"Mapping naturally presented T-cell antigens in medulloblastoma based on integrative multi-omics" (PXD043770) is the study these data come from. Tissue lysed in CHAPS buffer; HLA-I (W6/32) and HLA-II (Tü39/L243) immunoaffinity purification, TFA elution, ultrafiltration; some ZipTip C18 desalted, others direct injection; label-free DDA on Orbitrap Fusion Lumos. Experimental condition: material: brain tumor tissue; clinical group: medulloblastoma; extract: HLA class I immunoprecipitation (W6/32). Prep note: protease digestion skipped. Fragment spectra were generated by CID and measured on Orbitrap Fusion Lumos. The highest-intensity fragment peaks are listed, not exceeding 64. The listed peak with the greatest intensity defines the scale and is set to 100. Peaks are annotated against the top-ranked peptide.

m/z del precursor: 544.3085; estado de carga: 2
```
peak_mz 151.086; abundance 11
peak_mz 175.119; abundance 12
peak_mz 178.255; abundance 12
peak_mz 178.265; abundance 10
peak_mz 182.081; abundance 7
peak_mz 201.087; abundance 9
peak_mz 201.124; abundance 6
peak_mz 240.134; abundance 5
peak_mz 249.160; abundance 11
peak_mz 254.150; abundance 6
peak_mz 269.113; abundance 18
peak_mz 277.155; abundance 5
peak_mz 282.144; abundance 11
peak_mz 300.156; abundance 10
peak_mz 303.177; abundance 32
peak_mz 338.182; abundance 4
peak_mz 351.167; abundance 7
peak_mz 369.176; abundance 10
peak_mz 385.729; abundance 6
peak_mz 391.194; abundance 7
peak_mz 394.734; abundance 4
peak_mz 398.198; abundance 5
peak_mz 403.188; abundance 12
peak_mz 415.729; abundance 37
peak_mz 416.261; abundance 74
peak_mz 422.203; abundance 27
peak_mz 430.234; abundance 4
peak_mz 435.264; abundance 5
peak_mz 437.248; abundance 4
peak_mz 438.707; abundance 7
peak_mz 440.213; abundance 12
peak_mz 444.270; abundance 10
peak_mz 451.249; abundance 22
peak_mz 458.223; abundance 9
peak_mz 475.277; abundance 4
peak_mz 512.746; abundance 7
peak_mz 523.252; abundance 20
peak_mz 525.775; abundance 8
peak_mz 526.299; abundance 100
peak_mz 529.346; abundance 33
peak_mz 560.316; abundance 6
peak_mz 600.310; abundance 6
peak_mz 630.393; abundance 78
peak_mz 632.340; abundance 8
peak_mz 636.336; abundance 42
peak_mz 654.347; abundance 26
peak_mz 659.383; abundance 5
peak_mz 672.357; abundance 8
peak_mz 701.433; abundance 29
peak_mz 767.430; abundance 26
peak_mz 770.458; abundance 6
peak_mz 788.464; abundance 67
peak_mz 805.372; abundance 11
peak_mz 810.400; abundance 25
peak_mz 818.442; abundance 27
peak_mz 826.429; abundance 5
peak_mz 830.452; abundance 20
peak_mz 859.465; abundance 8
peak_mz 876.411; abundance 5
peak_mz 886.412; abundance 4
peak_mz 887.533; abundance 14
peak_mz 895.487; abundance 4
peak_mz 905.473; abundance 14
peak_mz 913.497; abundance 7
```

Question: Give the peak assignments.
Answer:
- 175.119: y1
- 201.087: b2
- 282.144: b3-H2O
- 300.156: b3
- 303.177: y2
- 369.176: b4-H2O
- 385.729: y7-H2O++
- 394.734: y7++
- 416.261: y3
- 435.264: y8-H2O++
- 440.213: b5-H2O
- 444.270: y8++
- 458.223: b5
- 529.346: y4
- 630.393: y5
- 654.347: b7-H2O
- 672.357: b7
- 701.433: y6
- 767.430: b8-H2O
- 770.458: y7-H2O
- 788.464: y7
- 887.533: y8
- 895.487: b9-H2O
- 913.497: b9

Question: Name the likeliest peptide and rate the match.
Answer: EAVSATIIQR (confidence 99%)